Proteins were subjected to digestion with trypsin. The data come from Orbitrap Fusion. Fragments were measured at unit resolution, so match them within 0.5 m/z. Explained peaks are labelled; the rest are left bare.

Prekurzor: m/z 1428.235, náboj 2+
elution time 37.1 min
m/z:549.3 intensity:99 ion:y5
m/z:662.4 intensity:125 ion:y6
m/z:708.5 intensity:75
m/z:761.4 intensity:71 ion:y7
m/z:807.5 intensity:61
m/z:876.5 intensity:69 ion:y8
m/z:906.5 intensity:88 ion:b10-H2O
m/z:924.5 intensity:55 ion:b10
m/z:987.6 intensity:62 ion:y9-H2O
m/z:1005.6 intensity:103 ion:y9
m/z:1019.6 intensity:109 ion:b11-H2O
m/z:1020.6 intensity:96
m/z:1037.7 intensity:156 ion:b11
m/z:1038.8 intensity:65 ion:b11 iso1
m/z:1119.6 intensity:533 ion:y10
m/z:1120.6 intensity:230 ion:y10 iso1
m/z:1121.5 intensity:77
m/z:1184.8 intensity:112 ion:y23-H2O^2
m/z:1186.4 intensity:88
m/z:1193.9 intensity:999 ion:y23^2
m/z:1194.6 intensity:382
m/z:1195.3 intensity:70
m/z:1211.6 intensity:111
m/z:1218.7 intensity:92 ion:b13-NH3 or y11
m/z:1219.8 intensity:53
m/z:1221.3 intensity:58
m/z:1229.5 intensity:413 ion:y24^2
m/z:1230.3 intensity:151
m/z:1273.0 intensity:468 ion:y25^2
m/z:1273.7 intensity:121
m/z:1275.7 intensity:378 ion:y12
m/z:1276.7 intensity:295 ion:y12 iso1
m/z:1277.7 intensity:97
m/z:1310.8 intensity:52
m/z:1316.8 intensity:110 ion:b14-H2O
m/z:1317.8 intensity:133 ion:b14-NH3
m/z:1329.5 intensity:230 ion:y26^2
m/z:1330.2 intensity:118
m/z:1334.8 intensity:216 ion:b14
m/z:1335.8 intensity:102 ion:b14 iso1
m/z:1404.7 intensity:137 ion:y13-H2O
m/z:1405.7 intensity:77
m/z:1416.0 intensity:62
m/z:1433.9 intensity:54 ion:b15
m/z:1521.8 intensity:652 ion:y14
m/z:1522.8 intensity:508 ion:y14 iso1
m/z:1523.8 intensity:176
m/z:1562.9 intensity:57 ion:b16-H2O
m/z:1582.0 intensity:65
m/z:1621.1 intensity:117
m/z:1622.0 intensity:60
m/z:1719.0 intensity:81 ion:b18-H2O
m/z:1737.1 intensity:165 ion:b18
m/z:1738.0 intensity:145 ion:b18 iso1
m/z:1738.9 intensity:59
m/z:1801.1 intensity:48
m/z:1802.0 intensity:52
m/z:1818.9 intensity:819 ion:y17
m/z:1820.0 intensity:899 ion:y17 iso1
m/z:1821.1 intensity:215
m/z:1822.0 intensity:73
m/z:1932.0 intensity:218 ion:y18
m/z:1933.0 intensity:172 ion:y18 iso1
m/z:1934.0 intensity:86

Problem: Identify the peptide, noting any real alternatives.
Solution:
1. VVISAPAGNDLPTVVFGVNEDVLTADDK: very high